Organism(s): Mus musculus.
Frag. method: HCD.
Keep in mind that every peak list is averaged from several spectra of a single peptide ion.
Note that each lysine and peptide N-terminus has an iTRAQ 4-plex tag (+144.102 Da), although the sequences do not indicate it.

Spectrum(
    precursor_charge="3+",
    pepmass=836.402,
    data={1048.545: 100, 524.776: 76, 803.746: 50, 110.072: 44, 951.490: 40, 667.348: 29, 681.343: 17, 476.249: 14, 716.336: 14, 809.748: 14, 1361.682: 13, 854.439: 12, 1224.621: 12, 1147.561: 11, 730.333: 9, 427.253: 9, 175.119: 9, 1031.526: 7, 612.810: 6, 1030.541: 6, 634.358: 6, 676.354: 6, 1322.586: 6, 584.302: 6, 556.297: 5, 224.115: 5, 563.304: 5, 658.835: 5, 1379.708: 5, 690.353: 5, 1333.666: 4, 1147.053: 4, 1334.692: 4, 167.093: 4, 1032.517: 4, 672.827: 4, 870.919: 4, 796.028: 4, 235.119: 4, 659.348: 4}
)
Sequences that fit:
#1 RGS(ph)ELGGAAGQGGHPPGYTSLASR: strong, 90%
Modified residues: phosphorylation on S3 | Chemical formula: C99[13C]3H164N34[15N]O37P | Calculated monoisotopic mass: 2506.1836 Da | Bonds covered: 6 of 23 | Source protein: EMILIN-1 (Emilin1, Q99K41)
Peak labels: 175.12 y(1); 634.36 y(6); 854.44 y(8); 951.49 y(9); 476.25 y(9)++; 1048.55 y(10); 524.78 y(10)++; 870.92 y(19)++; 730.33 b(14)++; 1030.54 y(10)-H2O; 1031.53 y(10)-NH3; 427.25 b(3)-H3PO4; 556.30 b(4)-H3PO4; 584.30 b(12)-H3PO4++; 1224.62 b(13)-H3PO4; 612.81 b(13)-H3PO4++; 1361.68 b(14)-H3PO4; 681.34 b(14)-H3PO4++; 803.75 parent-H3PO4+++; 235.12 int. HP; 110.07 immonium H; 1032.52 y(10)-NH3 13C